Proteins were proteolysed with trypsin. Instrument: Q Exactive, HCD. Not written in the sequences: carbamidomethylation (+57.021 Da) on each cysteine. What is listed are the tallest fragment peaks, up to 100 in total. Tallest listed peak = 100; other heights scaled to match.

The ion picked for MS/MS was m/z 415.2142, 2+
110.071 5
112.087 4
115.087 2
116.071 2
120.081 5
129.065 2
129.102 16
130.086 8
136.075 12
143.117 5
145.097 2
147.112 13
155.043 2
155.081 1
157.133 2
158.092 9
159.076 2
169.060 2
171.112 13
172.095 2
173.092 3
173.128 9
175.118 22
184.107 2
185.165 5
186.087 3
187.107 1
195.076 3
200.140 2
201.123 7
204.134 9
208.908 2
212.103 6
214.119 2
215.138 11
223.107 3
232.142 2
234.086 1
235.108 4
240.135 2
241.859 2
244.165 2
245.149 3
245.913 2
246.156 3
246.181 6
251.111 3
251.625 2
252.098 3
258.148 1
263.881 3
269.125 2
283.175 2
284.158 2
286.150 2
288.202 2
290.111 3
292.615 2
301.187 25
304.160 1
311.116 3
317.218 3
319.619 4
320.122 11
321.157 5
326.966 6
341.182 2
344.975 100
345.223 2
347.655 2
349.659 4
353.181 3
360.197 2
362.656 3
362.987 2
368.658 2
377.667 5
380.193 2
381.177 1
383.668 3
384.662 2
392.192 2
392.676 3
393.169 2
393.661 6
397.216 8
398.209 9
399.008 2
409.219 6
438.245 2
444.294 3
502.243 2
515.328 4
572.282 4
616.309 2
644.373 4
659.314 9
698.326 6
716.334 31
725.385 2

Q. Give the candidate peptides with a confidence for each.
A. IGSYAYR
P(correct): 99%

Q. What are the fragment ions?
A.
| m/z | ion |
|---|---|
| 716.334 | y6+ |
| 175.118 | y1+ |
| 171.112 | b2+ |
| 136.075 | Imm-Y |
| 158.092 | y1-NH3+ |
| 659.314 | y5+ |
| 698.326 | y6-H2O+ |
| 409.219 | y3+ |
| 321.157 | y2-NH3+ |
| 143.117 | a2+ |
| 572.282 | y4+ |
| 112.087 | Imm-R-NH3 |
| 240.135 | b3-H2O+ |
| 392.192 | y3-NH3+ |
| 258.148 | b3+ |

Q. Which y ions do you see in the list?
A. y1, y3, y4, y5 and y6.